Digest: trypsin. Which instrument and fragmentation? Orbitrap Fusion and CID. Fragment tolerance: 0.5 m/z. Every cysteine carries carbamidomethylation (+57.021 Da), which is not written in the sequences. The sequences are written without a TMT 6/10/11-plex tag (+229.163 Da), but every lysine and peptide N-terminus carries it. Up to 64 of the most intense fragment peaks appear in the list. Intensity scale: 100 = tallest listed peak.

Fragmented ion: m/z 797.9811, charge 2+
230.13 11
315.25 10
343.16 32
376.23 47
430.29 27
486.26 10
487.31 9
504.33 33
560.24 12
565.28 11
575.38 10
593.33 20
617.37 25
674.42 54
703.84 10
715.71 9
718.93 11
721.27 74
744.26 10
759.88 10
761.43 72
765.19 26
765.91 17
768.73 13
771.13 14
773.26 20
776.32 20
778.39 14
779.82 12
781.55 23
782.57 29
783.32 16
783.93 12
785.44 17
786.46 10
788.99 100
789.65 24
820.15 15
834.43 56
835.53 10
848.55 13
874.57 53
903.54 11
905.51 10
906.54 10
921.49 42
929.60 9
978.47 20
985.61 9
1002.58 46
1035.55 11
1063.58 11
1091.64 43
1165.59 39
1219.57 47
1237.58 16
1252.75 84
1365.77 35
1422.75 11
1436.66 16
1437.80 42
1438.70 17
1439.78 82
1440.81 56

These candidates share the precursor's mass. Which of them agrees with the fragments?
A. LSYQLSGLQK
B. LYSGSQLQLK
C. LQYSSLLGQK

The answer is A. Matched b and y ions by option: 18 for A, 8 for B and 10 for C.

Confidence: 99%
Fragment matches: {"315.25": "a1", "343.16": "b1", "376.23": "y1", "430.29": "b2", "486.26": "y2-H2O", "504.33": "y2", "565.28": "a3", "575.38": "b3-H2O", "593.33": "b3", "617.37": "y3", "674.42": "y4", "721.27": "b4", "761.43": "y5", "788.99": "p-H2O^2", "834.43": "b5", "835.53": "b5+i", "874.57": "y6", "903.54": "b6-H2O", "921.49": "b6", "978.47": "b7", "1002.58": "y7", "1063.58": "a8", "1091.64": "b8", "1165.59": "y8", "1219.57": "b9", "1252.75": "y9"}